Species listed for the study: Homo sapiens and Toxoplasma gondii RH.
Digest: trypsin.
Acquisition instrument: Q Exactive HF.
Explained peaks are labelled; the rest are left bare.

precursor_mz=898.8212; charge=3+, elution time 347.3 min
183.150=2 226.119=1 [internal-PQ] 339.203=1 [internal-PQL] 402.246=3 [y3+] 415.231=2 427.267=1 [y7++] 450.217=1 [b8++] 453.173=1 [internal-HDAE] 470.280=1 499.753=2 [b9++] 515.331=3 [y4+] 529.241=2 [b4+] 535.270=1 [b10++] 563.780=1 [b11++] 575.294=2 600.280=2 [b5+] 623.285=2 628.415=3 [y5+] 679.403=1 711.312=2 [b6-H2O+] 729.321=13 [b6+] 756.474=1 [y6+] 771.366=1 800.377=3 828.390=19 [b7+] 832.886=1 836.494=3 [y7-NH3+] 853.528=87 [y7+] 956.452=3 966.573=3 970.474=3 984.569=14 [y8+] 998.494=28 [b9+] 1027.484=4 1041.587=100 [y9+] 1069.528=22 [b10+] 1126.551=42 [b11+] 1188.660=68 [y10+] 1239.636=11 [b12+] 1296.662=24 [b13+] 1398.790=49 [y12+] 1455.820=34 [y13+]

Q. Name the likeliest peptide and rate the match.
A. YLHDAEVAVAGLGPLFGMPQLINLR
Posterior probability: 99%